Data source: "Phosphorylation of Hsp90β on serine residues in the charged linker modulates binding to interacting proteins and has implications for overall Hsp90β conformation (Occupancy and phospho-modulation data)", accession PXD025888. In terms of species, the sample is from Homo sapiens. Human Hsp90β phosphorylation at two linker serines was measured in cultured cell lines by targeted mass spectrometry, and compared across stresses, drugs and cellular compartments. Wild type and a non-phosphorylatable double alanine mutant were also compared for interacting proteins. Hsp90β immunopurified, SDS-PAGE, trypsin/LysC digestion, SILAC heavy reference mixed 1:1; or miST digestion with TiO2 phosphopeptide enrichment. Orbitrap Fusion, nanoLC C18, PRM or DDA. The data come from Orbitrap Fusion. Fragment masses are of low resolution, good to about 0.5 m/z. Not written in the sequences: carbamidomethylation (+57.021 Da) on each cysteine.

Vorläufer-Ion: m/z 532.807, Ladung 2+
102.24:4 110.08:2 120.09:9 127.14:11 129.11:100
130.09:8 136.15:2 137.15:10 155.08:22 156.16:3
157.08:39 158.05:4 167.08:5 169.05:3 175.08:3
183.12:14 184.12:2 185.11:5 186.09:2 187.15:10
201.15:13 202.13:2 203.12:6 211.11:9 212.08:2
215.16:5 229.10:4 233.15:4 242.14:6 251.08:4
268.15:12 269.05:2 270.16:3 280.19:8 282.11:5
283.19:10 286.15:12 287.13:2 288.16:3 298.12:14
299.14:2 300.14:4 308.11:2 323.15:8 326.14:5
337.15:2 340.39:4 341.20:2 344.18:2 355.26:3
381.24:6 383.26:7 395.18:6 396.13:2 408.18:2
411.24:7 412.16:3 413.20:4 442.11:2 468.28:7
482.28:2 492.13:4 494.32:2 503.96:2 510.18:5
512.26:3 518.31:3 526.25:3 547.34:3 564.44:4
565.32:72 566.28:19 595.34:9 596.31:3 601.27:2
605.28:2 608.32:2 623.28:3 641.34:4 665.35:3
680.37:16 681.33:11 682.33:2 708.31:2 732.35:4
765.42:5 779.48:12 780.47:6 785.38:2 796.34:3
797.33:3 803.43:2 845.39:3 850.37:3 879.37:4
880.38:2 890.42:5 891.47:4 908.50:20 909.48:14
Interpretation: GVEVDPSLIK[Label:13C(6)15N(2)], confident
Mods: a heavy SILAC label on K10; Calculated monoisotopic mass: 1063.6005 Da; Protein match: Dynamin-like GTPase OPA1, mitochondrial (OPA1, O60313); Neutral mass: 1063.599 Da
Fragment assignments: {"155.08": "y1", "381.24": "y3", "468.28": "y4", "565.32": "y5", "283.19": "y5^2+", "680.37": "y6", "779.48": "y7", "908.50": "y8", "157.08": "b2", "286.15": "b3", "137.15": "y1-18", "547.34": "y5-18", "482.28": "b5-18", "129.11": "a2", "268.15": "y2 or b3-18", "566.28": "y5 13C", "780.47": "y7 13C", "909.48": "y8 13C"}